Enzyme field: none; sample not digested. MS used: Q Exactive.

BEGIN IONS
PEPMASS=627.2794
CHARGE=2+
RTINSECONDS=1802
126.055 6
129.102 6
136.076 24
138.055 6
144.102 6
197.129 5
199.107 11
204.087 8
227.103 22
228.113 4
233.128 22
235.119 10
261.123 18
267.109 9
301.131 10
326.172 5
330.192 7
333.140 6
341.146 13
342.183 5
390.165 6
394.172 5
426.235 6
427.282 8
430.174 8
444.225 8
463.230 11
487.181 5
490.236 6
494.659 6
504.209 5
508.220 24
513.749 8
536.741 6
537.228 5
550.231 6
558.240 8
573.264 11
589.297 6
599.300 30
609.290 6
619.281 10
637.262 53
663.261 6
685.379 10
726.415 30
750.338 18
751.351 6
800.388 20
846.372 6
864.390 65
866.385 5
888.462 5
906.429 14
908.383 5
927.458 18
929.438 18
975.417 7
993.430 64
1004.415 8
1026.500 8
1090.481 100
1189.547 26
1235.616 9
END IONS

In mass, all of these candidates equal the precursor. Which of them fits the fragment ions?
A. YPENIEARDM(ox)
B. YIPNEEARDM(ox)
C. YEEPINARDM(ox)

Option A, YPENIEARDM(ox). How many b and y ions does each candidate match? 9 for A, 3 for B and 2 for C.

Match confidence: 0.99
Peak assignments:
imm. Y: 136.076
PE-CO internal: 199.107
PE internal: 227.103
a2: 233.128
b2: 261.123
PEN internal: 341.146
b3: 390.165
b4-NH3: 487.181
b4: 504.209
y4: 508.220
y9-H2O++: 536.741
y9-NH3++: 537.228
y5-CH4SO: 573.264
y5: 637.262
y6: 750.338
y7-CH4SO: 800.388
y7-H2O: 846.372
y7: 864.390
y8-CH4SO: 929.438
y8-H2O: 975.417
y8: 993.430
y9: 1090.481